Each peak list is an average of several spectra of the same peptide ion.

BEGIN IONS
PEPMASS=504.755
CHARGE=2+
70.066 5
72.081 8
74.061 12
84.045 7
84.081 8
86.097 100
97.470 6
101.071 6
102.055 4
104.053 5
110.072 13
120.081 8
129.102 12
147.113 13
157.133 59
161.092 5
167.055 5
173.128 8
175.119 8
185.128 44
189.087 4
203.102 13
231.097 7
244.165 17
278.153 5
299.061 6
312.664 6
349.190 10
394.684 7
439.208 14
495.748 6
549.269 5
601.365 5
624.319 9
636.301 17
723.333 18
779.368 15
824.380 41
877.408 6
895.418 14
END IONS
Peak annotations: 86.097 L/I immonium, 157.133 a2, 185.128 b2, 824.380 y8, 723.333 y7, 636.301 y6, 895.418 y9, 439.208 y9-H2O 2+, 147.113 y1, 129.102 y1-H2O, 74.061 T immonium, 349.190 y3, 84.081 K-NH3 immonium, 84.045 E-H2O immonium, 495.748 precursor-H2O 2+, 877.408 y9-H2O, 278.153 y2, 549.269 y5, 161.092 internal TS-CO, 104.053 M immonium, 102.055 E immonium, 189.087 internal TS
Matches:
#1 LATSSAEAMK | 0.99
Mods: none; Chemical formula: C41H73N11O16S; Calculated monoisotopic mass: 1007.4957 Da; Explained intensity: 73%; Cleavages seen: 8 of 9; Protein match: Uncharacterized protein YqeB (yqeB, Q46808); Protein's organism: Escherichia coli; Order not fixed by the main ion series: A6-E7

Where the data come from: Origin (species): Escherichia coli. The experiment used HCD for fragmentation.